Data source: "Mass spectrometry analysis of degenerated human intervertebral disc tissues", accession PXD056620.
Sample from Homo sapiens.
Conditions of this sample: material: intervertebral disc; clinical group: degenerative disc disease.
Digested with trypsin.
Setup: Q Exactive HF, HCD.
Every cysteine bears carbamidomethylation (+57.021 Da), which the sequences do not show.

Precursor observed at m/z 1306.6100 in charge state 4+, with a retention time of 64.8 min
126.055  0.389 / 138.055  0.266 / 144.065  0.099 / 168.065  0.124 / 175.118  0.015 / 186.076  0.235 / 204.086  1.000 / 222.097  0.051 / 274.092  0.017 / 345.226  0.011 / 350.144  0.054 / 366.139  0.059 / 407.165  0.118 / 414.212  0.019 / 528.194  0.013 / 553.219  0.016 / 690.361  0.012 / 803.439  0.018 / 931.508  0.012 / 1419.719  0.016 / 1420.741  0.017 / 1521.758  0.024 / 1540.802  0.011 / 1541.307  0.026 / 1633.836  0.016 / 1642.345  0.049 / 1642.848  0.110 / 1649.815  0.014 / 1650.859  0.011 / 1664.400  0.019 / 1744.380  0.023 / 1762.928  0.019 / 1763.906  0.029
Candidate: IHYLYLQNNFITELPVESFQNATGLR, glycosylated (about 2143 Da of glycan, composition uncertain)
Match probability: 90%
Neutral mass: 5222.411 Da
Assigned peaks: 175.118 y1, 345.226 y3, 414.212 b3, 690.361 b5, 803.439 b6, 931.508 b7, 1419.719 b11, 1649.815 b13, 1762.928 b14, 138.055 oxonium HexNAc fragment, 144.065 oxonium HexNAc fragment, 168.065 oxonium HexNAc-2H2O, 186.076 oxonium HexNAc-H2O, 204.086 oxonium HexNAc, 366.139 oxonium HexHexNAc, 528.194 oxonium Hex2HexNAc, 1540.802 Y0^2, 1642.345 Y1^2, 1541.307 Y0^2 iso1, 1642.848 Y1^2 iso1